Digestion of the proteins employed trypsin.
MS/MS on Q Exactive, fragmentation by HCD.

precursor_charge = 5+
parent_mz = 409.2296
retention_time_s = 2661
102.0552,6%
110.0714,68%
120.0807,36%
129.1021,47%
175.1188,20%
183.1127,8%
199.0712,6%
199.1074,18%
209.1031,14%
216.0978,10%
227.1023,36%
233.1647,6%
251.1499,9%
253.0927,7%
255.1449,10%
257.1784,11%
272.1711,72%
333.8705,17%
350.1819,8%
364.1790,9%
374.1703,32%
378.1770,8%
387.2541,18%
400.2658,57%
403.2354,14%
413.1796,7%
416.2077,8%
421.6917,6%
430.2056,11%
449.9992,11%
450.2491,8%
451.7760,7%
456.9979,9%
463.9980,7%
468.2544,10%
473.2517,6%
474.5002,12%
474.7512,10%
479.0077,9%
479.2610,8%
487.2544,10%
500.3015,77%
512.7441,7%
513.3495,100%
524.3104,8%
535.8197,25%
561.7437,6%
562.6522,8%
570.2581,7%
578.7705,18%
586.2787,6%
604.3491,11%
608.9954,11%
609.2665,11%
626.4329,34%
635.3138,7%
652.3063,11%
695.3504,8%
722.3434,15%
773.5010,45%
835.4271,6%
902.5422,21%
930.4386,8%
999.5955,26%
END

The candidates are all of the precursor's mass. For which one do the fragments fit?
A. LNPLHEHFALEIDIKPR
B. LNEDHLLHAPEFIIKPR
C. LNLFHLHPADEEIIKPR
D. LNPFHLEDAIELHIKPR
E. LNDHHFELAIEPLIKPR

It is B, LNEDHLLHAPEFIIKPR. b and y ions with a match: 5 for A, 22 for B, 6 for C, 5 for D and 6 for E.

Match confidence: confident, 99%
Fragment matches: 102.06 = immonium E, 110.07 = immonium H, 120.08 = immonium F, 175.12 = y1, 199.11 = internal PE-28, 209.10 = internal HA, 227.10 = internal PE, 251.15 = internal HL, 253.09 = internal DH, 255.14 = y2-17, 257.18 = y4(2+), 272.17 = y2, 333.87 = y8(3+), 374.17 = internal PEF, 387.25 = y6(2+), 400.27 = y3, 403.24 = y10(3+), 451.78 = y7(2+), 479.26 = internal DHLL, 487.25 = internal PEFI, 500.30 = y8(2+), 513.35 = y4, 524.31 = y13(3+), 535.82 = y9(2+), 562.65 = y14(3+), 604.35 = y10(2+), 609.27 = b5, 626.43 = y5, 635.31 = b11(2+), 722.34 = b6, 773.50 = y6, 835.43 = b7, 902.54 = y7, 999.60 = y8